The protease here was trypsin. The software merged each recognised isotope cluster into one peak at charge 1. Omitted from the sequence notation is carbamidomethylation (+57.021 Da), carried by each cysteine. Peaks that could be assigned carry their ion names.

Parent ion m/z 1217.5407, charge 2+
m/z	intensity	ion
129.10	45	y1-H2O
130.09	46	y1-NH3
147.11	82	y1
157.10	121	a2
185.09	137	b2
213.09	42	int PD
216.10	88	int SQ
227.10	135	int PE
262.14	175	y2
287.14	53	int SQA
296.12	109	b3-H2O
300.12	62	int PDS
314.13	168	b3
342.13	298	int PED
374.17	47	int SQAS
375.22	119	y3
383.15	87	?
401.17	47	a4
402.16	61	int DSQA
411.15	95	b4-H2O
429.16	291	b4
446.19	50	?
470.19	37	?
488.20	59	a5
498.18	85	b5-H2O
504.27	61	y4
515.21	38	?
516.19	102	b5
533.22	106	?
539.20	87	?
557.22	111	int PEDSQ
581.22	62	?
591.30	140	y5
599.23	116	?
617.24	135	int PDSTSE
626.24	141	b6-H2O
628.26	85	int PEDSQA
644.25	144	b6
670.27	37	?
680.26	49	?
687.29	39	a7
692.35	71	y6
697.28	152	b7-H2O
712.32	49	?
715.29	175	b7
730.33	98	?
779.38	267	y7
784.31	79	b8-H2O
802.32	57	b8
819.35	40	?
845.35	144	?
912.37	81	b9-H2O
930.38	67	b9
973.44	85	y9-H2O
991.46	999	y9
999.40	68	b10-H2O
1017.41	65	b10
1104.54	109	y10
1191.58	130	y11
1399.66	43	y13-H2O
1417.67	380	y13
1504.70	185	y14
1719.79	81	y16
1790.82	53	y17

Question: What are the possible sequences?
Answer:
1) SPEDSQASQSPESLPDSTSEIDK - very high